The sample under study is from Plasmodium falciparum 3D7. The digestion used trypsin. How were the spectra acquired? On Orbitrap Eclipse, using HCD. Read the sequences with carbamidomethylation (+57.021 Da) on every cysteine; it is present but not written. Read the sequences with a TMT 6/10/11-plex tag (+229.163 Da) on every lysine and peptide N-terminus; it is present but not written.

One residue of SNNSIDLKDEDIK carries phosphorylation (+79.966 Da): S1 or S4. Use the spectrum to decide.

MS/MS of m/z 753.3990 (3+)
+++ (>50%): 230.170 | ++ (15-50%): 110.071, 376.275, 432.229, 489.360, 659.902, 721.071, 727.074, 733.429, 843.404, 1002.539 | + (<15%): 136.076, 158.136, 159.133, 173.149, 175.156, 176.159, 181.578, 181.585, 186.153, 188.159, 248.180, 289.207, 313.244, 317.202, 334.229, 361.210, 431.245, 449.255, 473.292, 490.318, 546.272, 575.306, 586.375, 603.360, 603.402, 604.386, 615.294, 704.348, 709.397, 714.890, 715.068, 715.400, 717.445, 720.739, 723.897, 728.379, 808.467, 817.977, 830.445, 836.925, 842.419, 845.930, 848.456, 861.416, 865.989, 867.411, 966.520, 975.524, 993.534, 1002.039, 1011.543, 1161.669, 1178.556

Site assignment: S4 (SNNS(ph)IDLKDEDIK). Take b1 at 317.202 and b2 at 431.245: this evidence fits S4 and not S1.

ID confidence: high
Fragment annotation: 230.170 whole tag | 289.207 a1 | 317.202 b1 | 376.275 y1 | 431.245 b2 | 489.360 y2 | 586.375 y3-H2O | 603.360 y6^2 | 604.386 y3 | 659.902 y7^2 | 720.739 precursor-H3PO4^3 | 733.429 y4 | 808.467 y10-H3PO4^2 | 830.445 y5-H2O | 842.419 b6-H3PO4 | 848.456 y5